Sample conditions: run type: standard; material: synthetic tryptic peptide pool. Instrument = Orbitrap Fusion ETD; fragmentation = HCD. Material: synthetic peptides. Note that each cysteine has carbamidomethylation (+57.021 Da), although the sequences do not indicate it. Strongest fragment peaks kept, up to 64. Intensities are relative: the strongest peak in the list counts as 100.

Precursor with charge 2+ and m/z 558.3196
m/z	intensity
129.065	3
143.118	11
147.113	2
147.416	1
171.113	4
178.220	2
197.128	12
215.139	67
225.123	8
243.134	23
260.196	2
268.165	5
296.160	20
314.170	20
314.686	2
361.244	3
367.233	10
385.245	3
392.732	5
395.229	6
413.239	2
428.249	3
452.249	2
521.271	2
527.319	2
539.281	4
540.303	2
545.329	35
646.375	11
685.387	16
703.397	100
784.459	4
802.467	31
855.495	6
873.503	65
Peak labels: 147.113 y1 | 260.196 y2 | 361.244 y3 | 545.329 y5 | 646.375 y6 | 703.397 y7 | 802.467 y8 | 873.503 y9 | 243.134 b2 | 314.170 b3 | 413.239 b4 | 527.319 y5-H2O | 314.686 y6-H2O(2+) | 685.387 y7-H2O | 784.459 y8-H2O | 392.732 y8-H2O(2+) | 855.495 y9-H2O | 428.249 y9-H2O(2+) | 225.123 b2-H2O | 296.160 b3-H2O | 395.229 b4-H2O | 452.249 b5-H2O | 215.139 a2 | 385.245 a4 | 143.118 AV-CO internal | 171.113 AV internal
Possible peptides: {"EIAVGTPSTLK": "almost certain"}
PTMs: none
Chemical formula: C49H86N12O17
Share of listed intensity explained: 92%
Backbone bonds with an ion: 8 of 10
Precursor neutral mass: 1114.625 Da
Termini: one end was not made by the enzyme
Residues the ladder does not order: E1-I2, P7-S8